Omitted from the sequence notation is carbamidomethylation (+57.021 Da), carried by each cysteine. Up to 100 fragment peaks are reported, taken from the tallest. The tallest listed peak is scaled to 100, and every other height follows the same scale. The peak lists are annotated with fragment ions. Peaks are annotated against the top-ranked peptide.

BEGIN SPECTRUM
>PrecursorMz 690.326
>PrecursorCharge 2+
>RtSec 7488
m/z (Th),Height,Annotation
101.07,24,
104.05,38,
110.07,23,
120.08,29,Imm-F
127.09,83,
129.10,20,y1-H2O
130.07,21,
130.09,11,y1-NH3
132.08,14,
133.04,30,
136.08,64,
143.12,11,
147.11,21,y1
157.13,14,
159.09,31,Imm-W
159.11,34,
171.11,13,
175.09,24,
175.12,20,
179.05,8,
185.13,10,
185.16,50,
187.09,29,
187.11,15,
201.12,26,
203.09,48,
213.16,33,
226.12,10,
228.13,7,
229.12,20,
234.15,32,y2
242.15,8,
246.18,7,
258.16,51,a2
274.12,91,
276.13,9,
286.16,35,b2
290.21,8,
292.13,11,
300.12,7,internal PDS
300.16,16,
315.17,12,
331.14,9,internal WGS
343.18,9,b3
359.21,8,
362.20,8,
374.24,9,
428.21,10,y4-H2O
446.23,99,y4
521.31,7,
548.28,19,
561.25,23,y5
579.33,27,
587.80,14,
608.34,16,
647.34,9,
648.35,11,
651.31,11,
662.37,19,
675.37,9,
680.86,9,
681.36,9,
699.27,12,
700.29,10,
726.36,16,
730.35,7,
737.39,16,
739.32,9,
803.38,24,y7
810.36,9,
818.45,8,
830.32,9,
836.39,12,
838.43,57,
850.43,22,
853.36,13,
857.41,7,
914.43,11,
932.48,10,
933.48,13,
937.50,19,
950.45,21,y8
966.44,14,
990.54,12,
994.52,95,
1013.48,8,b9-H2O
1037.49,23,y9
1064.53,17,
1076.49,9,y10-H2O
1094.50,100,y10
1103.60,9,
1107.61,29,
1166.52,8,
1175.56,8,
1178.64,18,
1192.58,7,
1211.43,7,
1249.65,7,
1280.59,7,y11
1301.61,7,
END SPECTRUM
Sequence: VWGSFLEDPDSK, 0.99
Modifications: none
Chemical formula: C63H90N14O21
Theoretical neutral mass: 1378.6405 Da
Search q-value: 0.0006
Precursor neutral mass: 1378.637 Da
Order not fixed by the main ion series: L6-E7, P9-D10
Probably co-isolated: VTHDMDMCYGMM[Oxidation]GSLFR, 3+, precursor 689.61. Ions: 175.12 [y1], 201.12 [b2], 579.33 [y5], 699.27 [b6], 726.36 [y6], 830.32 [b7], 857.41 [y7], 914.43 [y8]

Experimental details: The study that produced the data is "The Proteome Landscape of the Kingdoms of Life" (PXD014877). Sample conditions: organism: Gallus gallus; fraction: high-pH fraction 7. Protease for the digest: trypsin. Fragmentation: HCD; instrument: Q Exactive.